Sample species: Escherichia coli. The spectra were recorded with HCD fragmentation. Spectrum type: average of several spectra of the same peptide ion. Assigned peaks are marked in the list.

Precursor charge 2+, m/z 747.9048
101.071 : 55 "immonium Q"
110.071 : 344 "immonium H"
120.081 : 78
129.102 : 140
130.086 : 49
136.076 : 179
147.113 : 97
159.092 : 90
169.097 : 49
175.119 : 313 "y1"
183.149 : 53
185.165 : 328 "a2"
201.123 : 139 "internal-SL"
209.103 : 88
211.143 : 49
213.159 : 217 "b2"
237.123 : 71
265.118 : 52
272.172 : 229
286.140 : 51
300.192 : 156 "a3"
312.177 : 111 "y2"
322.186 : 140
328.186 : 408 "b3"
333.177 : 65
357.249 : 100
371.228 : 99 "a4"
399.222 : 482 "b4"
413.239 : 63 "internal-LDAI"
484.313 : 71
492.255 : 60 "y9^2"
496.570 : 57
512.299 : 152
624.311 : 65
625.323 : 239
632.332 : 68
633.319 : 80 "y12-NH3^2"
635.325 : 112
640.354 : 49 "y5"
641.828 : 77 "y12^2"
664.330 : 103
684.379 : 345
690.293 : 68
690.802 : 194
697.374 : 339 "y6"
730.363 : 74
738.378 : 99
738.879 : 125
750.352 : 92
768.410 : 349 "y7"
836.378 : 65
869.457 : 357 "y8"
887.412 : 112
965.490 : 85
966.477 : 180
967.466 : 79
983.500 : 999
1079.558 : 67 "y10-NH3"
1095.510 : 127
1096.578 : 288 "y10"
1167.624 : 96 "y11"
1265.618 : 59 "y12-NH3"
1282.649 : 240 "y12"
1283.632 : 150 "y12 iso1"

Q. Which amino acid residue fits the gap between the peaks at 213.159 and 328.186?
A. Measured gap 115.027 versus residue mass 115.027: a match to aspartate (D).

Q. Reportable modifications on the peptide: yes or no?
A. No.

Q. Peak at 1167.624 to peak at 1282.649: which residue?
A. The observed gap, 115.025, agrees with the residue mass of aspartate (D), 115.027.

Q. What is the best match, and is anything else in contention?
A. VLDAINTAGQSLHR
ID confidence: 99%

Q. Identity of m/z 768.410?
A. The ion observed at m/z 768.410 is y7. It represents the last 7 residues (AGQSLHR), charge 1+.

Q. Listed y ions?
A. y1, y2, y5, y6, y7, y8, y9, y10, y11 and y12.

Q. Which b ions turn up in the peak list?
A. b2, b3 and b4.